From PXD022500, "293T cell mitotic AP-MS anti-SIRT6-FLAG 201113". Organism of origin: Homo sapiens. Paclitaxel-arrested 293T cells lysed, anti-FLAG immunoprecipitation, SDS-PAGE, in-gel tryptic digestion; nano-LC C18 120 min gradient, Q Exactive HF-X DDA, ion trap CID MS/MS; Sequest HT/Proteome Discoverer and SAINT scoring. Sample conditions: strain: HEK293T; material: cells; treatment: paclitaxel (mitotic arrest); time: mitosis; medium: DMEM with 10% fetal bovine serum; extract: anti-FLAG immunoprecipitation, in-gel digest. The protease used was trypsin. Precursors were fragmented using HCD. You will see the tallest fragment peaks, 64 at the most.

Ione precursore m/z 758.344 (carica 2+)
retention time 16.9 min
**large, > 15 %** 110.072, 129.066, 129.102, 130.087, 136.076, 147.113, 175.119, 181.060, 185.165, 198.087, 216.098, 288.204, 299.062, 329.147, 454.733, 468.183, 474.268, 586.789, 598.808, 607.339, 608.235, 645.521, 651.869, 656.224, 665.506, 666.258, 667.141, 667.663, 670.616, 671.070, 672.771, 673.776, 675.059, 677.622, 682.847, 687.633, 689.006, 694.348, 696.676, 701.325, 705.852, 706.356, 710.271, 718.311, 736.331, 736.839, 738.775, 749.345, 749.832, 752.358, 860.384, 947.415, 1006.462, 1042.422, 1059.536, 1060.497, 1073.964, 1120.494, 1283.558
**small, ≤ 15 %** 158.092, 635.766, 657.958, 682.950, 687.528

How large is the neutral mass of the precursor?
Result 1514.673 Da; calc: (m/z − 1.00728) × 2.

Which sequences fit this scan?
TNYNDRYDE(+57.02)IR
Chance of being right: 90%

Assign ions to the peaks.
136.076 [Y immonium]; 158.092 [y_1-NH3]; 175.119 [y_1]; 198.087 [b_2-H2O]; 216.098 [b_2]; 288.204 [y_2]; 454.733 [y_6++]; 474.268 [y_3]; 608.235 [b_5]; 749.345 [precursor-H2O++]; 749.832 [precursor-NH3++]; 752.358 [y_5]; 1006.462 [y_7-NH3]; 1042.422 [b_8]; 1120.494 [y_8-NH3]; 1283.558 [y_9-NH3]

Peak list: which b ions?
b2, b5 and b8.

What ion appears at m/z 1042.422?
Identity of m/z 1042.422: b_8 - the first 8 residues (TNYNDRYD), charge 1+.